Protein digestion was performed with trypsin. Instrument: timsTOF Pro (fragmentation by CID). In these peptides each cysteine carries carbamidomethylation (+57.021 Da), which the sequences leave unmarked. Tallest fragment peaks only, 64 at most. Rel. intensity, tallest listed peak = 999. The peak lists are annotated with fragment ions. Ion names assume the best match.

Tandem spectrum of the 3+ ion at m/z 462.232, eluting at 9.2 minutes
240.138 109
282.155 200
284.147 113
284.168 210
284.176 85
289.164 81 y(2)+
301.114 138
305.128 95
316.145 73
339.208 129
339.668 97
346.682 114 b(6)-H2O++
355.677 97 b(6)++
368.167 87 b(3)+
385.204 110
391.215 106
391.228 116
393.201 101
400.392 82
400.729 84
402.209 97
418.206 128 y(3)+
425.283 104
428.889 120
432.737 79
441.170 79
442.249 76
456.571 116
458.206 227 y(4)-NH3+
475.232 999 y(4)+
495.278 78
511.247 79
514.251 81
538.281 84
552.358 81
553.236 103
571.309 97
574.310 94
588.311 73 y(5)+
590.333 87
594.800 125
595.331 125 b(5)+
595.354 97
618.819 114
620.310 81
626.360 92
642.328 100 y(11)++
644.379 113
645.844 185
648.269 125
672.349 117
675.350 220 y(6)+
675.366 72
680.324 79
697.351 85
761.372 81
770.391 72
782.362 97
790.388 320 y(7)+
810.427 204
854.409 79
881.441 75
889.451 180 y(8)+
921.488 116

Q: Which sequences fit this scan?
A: THEKVDSLGENR (prob. 99%)

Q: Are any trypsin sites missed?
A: 1 skipped, after K4.

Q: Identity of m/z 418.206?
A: m/z 418.206 is assigned as y(3)+, that is, the last 3 residues (ENR), charge 1+.